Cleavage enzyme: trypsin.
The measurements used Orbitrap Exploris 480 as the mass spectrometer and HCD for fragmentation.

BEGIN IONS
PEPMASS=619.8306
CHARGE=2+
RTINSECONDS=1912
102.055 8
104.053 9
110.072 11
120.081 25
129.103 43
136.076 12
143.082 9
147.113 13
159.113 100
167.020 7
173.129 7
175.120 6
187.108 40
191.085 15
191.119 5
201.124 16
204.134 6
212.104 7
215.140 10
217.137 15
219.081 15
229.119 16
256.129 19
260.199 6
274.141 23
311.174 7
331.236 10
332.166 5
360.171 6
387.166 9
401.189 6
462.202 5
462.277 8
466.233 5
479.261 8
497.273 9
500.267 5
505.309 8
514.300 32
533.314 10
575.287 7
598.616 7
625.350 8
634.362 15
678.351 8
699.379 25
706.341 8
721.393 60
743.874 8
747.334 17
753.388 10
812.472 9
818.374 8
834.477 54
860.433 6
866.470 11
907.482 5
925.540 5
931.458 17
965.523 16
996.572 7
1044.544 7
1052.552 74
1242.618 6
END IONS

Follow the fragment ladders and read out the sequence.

Precursor at m/z 619.8306 and 2+, hence neutral mass 1237.647 Da.

y ions in order from the C-terminus, measured from water plus a proton (19.018):
y1 147.113: +128.095 = K
y2 260.199: +113.086 = L/I
y3 331.236: +71.037 = A
y4 462.277: +131.041 = M
y5 533.314: +71.037 = A
y6 634.362: +101.048 = T
y7 721.393: +87.031 = S
y8 834.477: +113.084 = L/I
y9 965.523: +131.046 = M
y10 1052.552: +87.029 = S
Final y -> MH+: 186.10 = a gap that fits S + V (order open)

The b series is read from the N-terminus and starts from a proton (1.007):
b2 187.108: +186.101 = a gap that fits S + V (order open)
b3 274.141: +87.033 = S
b? 706.341: +432.200 = a gap, left open

That gives [gap 186.101]SMLSTAMALK; these steps do not settle the rest. Any L could be I.

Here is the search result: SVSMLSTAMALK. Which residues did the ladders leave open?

- SV: calculated 186.100, observed 186.101
The peptide's calculated mass is 1237.641 Da.

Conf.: confident
What each peak is: M immonium (104.053), y1-H2O (129.103), y1 (147.113), a2 (159.113), LS-CO internal (173.129), b2 (187.108), SM-CO internal (191.085), LS internal (201.124), SM internal (219.081), b3-H2O (256.129), y2 (260.199), b3 (274.141), y3 (331.236), SML internal (332.166), y4 (462.277), y5 (533.314), y6 (634.362), a7 (678.351), b7 (706.341), y7 (721.393), y8 (834.477), y9 (965.523), y10 (1052.552)